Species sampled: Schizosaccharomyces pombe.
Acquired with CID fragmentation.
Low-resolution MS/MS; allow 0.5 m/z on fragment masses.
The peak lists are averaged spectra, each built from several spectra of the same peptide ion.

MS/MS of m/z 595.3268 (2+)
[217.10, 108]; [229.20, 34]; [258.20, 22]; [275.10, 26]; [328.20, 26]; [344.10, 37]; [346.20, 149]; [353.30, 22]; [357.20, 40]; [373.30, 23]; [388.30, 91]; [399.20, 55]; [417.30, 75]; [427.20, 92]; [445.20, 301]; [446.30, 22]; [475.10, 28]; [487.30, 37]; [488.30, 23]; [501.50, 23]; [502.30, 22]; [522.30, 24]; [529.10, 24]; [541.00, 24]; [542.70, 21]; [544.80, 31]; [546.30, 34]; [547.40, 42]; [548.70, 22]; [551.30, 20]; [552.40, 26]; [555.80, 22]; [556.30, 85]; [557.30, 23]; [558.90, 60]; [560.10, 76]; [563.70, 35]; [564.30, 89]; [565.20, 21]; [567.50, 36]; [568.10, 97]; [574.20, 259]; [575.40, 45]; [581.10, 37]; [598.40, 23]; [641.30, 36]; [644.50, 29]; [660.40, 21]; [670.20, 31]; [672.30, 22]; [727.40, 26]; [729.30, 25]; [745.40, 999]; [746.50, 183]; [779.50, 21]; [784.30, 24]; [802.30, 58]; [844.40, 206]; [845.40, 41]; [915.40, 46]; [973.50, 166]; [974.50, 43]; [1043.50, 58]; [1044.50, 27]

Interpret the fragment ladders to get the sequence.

The precursor, m/z 595.3268 with charge state 2+, has neutral mass 1188.639 Da.

y ladder, starting at 19.018 for water plus a proton, read from the C-terminus:
y2 275.10: +256.08 = perhaps K/Q + K/Q
y3 388.30: +113.20 = L/I
y5 598.40: +210.10 = a gap (could be L/I + P, in either order)
y6 745.40: +147.00 = F
y7 844.40: +99.00 = V
y8 973.50: +129.10 = E
Mass difference, last y ion to MH+: 216.15 = a gap (could be C + L/I, or D + T, or E + S, in either order)

b series read N-terminus first; origin at a proton (1.007):
b2 217.10: +216.09 = a gap (could be C + L/I, or D + T, or E + S, in either order)
b3 346.20: +129.10 = E
b4 445.20: +99.00 = V
b(n) 802.30: +357.10 = an open gap
b(n) 915.40: +113.10 = L/I
b(n) 1043.50: +128.10 = K/Q
From the final b ion to the full peptide (MH+, water subtracted): 128.14 = K/Q

Result: (216.09 Da)EVF(210.10 Da)L(K/Q)(K/Q), incomplete where a mass is shown. Leu and Ile weigh the same, so both are written L.

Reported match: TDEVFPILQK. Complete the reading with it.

216.09 Da is TD, whose residues add up to 216.075.
210.10 Da is PI, whose residues add up to 210.137.
Calculated mass 1188.639 Da; observed 1188.639 Da.

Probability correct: 99%
Marked peaks: b2+ (217.10); y2+ (275.10); b3-H2O+ (328.20); b3+ (346.20); y3+ (388.30); a4+ (417.30); b4-H2O+ (427.20); b4+ (445.20); b4+ isotope (446.30); a5+ (564.30); b5-H2O+ (574.20); y5+ (598.40); y6+ (745.40); y6+ isotope (746.50); b7-H2O+ (784.30); b7+ (802.30); y7+ (844.40); y7+ isotope (845.40); b8+ (915.40); y8+ (973.50); y8+ isotope (974.50); b9+ (1043.50); b9+ isotope (1044.50)